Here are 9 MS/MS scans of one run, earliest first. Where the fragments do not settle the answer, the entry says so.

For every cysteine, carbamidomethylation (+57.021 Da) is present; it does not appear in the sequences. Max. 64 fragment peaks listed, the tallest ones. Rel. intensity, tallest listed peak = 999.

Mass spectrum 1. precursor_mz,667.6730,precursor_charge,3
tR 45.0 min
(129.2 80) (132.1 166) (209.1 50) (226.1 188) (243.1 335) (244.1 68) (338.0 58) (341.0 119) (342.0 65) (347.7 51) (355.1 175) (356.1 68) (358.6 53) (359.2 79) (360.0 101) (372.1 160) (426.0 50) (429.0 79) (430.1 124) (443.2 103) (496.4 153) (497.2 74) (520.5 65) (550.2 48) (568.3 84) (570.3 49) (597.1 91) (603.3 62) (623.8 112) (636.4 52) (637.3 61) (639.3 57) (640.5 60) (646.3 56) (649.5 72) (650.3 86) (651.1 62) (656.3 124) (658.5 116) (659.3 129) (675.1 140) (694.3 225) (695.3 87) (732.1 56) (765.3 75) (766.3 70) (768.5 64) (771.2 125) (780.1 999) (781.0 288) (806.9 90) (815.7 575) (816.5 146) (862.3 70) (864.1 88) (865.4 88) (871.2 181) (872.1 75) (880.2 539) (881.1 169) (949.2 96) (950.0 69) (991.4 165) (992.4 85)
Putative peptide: NQEAPLGTKAPEAPPHSEK
Posterior probability: 99%
Alternatives: none close
Elemental formula: C86H137N25O30
Matched intensity: 51%
Protein's organism: Mus musculus
Order taken from the database: N1-Q2, P5-L6, T8-A10, P11-E12, P14-K19
Fragment assignments: 226.1 -> b2-NH3, 243.1 -> b2, 347.7 -> y6++, 355.1 -> b3-NH3 or y10+++, 372.1 -> b3, 426.0 -> b4-NH3, 443.2 -> b4, 496.4 -> y9++, 637.3 -> y12-H2O++, 646.3 -> y12++, 675.1 -> y13++, 694.3 -> y6, 695.3 -> y6 isotope, 765.3 -> y7, 780.1 -> y15++, 815.7 -> y16++, 880.2 -> y17++, 991.4 -> y9, 992.4 -> y9 isotope

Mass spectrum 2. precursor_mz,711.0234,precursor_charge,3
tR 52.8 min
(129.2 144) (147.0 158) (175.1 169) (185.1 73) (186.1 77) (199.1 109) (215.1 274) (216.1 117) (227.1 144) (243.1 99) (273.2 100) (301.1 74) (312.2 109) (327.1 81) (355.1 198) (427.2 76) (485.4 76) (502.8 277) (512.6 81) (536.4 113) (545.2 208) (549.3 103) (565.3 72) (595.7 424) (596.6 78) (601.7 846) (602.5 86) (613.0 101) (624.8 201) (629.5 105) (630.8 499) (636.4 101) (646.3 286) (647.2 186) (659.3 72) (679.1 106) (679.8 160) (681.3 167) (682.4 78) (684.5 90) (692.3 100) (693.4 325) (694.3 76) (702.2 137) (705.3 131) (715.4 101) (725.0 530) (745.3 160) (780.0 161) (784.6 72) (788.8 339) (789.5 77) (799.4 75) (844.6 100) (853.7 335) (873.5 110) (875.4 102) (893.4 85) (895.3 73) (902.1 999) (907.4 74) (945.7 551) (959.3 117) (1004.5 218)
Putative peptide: SQASRPGSTTSPTQVTPAMAR
Posterior probability: 99%
Alternatives: none close
Elemental formula: C86H147N29O32S
Matched intensity: 19%
Protein's organism: Mus musculus
Order taken from the database: S1-G7, T10-S11, P12-T13, P17-A20
Fragment assignments: 175.1 -> y1, 199.1 -> b2-NH3, 273.2 -> y5++, 536.4 -> y10++, 545.2 -> y5, 630.8 -> y12++, 646.3 -> y6, 681.3 -> y13++, 684.5 -> b7, 705.3 -> parent-H2O+++, 745.3 -> y7, 873.5 -> y8

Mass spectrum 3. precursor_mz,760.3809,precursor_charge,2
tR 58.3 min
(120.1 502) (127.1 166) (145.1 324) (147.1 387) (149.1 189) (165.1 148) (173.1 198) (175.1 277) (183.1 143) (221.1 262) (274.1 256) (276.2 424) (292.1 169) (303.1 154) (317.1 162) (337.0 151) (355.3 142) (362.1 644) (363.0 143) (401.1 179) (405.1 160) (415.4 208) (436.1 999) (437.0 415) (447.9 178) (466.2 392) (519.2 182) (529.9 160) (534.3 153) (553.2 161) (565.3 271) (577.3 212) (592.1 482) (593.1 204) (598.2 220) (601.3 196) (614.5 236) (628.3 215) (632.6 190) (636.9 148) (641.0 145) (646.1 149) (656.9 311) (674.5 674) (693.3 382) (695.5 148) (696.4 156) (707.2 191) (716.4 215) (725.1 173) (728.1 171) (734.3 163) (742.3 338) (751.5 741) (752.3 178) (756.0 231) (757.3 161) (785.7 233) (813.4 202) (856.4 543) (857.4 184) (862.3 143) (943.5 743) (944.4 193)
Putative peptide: ATFQESYQVYKR
Posterior probability: 99%
Alternatives: none close
Elemental formula: C69H102N18O21
Matched intensity: 35%
Protein's organism: Mus musculus
Order taken from the database: A1-T2, F3-E5
Fragment assignments: 120.1 -> Imm-F, 145.1 -> a2, 173.1 -> b2, 175.1 -> y1, 292.1 -> a3, 303.1 -> y2, 466.2 -> y3, 565.3 -> y4, 577.3 -> b5, 674.5 -> y10++, 693.3 -> y5, 751.5 -> parent-H2O++, 856.4 -> y6, 857.4 -> y6 isotope, 943.5 -> y7, 944.4 -> y7 isotope

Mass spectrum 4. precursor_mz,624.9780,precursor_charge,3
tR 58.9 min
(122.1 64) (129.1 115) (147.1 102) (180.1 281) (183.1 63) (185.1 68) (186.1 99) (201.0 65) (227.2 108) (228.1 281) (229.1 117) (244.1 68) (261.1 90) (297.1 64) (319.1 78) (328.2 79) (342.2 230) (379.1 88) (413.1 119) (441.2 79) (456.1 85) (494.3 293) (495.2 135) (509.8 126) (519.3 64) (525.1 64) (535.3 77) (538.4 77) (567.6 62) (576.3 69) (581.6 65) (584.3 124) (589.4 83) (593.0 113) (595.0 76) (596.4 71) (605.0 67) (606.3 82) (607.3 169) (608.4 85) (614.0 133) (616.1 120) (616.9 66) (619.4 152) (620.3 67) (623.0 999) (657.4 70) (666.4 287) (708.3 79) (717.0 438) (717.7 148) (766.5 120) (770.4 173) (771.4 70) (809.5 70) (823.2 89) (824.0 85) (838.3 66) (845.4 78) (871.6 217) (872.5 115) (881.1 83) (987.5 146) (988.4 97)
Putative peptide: INNVTSPEFTSVQHGSR
Posterior probability: 99%
Alternatives: none close
Elemental formula: C79H125N25O28
Matched intensity: 45%
Protein's organism: Mus musculus
Order taken from the database: I1-N2, T5-S6, P7-E8, F9-T10, S11-V12, G15-R17
Fragment assignments: 228.1 -> b2, 244.1 -> y2-H2O, 319.1 -> y3, 342.2 -> b3, 441.2 -> b4, 456.1 -> y4, 509.8 -> y9++, 584.3 -> y5, 614.0 -> y11-H2O++, 619.4 -> parent-H2O+++, 623.0 -> y11++, 657.4 -> y12-H2O++, 666.4 -> y12++ or y6-NH3, 717.0 -> y13++, 766.5 -> y14++, 770.4 -> y7, 771.4 -> y7 isotope, 871.6 -> y8 or y16-H2O++

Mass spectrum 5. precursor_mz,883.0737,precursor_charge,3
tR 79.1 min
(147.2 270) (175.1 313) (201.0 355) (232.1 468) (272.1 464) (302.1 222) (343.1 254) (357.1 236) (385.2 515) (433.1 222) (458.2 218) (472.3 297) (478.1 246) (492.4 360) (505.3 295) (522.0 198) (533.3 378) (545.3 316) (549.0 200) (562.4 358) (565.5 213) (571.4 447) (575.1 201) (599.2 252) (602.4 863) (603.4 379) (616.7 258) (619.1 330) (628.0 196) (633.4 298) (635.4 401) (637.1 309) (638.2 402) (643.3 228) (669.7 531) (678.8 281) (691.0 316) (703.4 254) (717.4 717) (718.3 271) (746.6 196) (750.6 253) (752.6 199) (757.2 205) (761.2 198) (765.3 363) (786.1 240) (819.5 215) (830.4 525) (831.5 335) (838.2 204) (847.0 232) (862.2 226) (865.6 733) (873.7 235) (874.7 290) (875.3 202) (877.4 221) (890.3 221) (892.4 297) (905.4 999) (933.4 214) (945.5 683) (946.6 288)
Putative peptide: LQQHQNM(ox)SASMTEAEDLDGGSLLR
Posterior probability: 70%
Alternatives: LQQHQNMSASM(ox)TEAEDLDGGSLLR (25%)
Same sequence; the site is what is uncertain.
Protein's organism: Mus musculus
Fragment assignments (top candidate): 175.1 -> y1, 492.4 -> b8++, 545.3 -> y5, 571.4 -> b10++, 602.4 -> y6, 603.4 -> y6 isotope, 635.4 -> b5, 638.2 -> y12++, 717.4 -> y7, 718.3 -> y7 isotope, 830.4 -> y8, 831.5 -> y8 isotope, 877.4 -> parent-H2O+++, 945.5 -> y9, 946.6 -> y9 isotope

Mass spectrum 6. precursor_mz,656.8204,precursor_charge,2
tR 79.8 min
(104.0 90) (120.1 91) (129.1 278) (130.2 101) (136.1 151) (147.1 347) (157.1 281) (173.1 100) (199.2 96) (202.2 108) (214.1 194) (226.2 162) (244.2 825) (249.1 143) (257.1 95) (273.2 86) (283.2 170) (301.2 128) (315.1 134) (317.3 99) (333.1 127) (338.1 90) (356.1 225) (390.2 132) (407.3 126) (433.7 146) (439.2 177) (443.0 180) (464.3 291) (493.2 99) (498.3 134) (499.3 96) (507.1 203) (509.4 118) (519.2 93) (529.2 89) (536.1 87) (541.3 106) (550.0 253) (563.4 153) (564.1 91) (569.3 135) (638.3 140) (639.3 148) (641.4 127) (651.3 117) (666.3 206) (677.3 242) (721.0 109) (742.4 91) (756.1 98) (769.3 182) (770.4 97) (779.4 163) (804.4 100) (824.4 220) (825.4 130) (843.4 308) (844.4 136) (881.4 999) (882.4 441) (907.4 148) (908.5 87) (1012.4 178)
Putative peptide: VGGSMGFNVGYPK
Posterior probability: 99%
Alternatives: none close
Elemental formula: C59H89N15O17S
Matched intensity: 47%
Protein's organism: Mus musculus
Order taken from the database: V1-G2
Fragment assignments: 104.0 -> Imm-M, 120.1 -> Imm-F, 129.1 -> a2 or y1-H2O, 136.1 -> Imm-Y, 147.1 -> y1, 157.1 -> b2, 214.1 -> b3, 244.2 -> y2, 283.2 -> b4-H2O, 301.2 -> b4, 407.3 -> y3, 464.3 -> y4, 563.4 -> y5, 677.3 -> y6, 824.4 -> y7, 825.4 -> y7 isotope, 881.4 -> y8, 882.4 -> y8 isotope, 1012.4 -> y9

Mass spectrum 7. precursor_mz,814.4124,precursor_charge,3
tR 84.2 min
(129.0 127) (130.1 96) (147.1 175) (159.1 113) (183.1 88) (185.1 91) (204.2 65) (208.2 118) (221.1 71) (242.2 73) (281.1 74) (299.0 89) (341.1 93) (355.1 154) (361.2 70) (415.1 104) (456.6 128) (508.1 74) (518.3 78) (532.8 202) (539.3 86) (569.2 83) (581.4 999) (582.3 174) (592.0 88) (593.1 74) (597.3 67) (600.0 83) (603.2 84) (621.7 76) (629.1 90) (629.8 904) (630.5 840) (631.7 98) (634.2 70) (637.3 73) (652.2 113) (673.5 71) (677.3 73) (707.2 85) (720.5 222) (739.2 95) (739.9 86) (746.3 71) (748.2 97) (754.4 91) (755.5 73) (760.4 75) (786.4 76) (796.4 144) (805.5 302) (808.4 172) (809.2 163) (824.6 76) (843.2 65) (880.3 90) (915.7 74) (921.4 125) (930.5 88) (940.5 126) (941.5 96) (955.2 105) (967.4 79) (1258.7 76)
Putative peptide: KYGGPPPGWVGSPPPSGSEVYIGR
Posterior probability: 90%
Alternatives: none close
Elemental formula: C113H165N29O32
Matched intensity: 38%
Protein's organism: Mus musculus
Order taken from the database: K1-P6, P7-G8, V10-G11, P15-S16, G17-V20, Y21-R24
Fragment assignments: 159.1 -> Imm-W, 508.1 -> y4, 532.8 -> y10++, 581.4 -> y11++, 629.8 -> y12++, 673.5 -> y13++, 754.4 -> b8, 805.5 -> y7-H2O, 808.4 -> parent-H2O+++, 880.3 -> y8, 921.4 -> y18++, 940.5 -> b9, 941.5 -> b9 isotope, 1258.7 -> y12

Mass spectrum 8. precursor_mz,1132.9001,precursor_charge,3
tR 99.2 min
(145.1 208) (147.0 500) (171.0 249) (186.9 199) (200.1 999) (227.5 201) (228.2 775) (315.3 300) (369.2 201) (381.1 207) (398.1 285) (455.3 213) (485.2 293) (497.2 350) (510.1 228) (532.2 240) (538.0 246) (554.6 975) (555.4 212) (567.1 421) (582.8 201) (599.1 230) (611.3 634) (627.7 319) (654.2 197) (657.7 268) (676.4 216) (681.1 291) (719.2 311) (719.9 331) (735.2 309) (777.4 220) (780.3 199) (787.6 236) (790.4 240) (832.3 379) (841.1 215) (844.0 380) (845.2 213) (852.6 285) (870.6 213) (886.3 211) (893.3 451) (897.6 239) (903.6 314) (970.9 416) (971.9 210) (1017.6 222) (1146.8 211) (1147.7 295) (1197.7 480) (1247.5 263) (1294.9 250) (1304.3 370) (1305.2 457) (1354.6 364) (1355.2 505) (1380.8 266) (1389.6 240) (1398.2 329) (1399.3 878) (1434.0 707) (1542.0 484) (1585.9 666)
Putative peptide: NLSTDASTNTVPVVGPREPSVPAPCAVSAAFER
Posterior probability: 90%
Alternatives: none close
Elemental formula: C145H234N42O50S
Matched intensity: 33%
Protein's organism: Mus musculus
Order taken from the database: N1-L2, T4-D5, T10-G15, R17-A23, P24-R33
Fragment assignments: 200.1 -> a2, 228.2 -> b2, 315.3 -> b3, 398.1 -> b4-H2O, 554.6 -> y10++, 777.4 -> b16++, 790.4 -> b8, 886.3 -> b9-H2O, 903.6 -> y26+++, 970.9 -> y18++, 1247.5 -> y24++, 1304.3 -> y25++, 1354.6 -> y26++, 1398.2 -> y27++, 1434.0 -> y28++, 1542.0 -> y30++

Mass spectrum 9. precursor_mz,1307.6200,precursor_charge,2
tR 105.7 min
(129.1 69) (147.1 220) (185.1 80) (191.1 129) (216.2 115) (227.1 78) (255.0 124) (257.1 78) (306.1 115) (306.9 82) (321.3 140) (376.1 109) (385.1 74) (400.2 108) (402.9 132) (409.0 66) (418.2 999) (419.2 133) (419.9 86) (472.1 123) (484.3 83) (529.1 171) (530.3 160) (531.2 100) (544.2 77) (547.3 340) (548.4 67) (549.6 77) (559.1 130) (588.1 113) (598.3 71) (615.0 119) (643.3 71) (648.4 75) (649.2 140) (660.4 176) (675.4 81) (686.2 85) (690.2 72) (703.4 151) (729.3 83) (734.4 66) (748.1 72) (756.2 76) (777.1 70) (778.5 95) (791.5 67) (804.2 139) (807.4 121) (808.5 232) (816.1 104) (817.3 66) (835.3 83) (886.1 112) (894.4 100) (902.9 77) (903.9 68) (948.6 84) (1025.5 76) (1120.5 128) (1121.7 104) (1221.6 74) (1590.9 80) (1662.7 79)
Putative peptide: GTM(ox)APSFSSAAGQLATPESFIEPSSK
Posterior probability: 90%
Alternatives: none close
Elemental formula: C113H176N28O41S
Matched intensity: 47%
Protein's organism: Mus musculus
Order taken from the database: G1-M3, A4-A11, G12-Q13, L14-A15, P17-E18
Fragment assignments: 129.1 -> y1-H2O, 147.1 -> y1, 216.2 -> y2-H2O, 306.1 -> b3, 321.3 -> y3, 400.2 -> y4-H2O, 418.2 -> y4, 419.2 -> y4 isotope, 530.3 -> y5-NH3, 544.2 -> b6-NH3, 547.3 -> y5, 548.4 -> y5 isotope, 643.3 -> y6-NH3, 660.4 -> y6, 690.2 -> b7-H2O, 703.4 -> y13++, 807.4 -> y7, 894.4 -> y8, 1120.5 -> y10, 1121.7 -> y10 isotope, 1221.6 -> y11, 1590.9 -> y15

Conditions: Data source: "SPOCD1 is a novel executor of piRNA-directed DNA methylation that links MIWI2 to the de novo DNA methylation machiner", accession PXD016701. The analysed material came from Mus musculus. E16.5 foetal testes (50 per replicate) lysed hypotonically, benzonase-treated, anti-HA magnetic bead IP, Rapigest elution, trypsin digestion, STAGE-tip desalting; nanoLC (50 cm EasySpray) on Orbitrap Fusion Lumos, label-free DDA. Protein digestion was performed with trypsin. MS/MS on Orbitrap Fusion Lumos, fragmentation by HCD. Expect fragment mass errors of up to 0.5 m/z.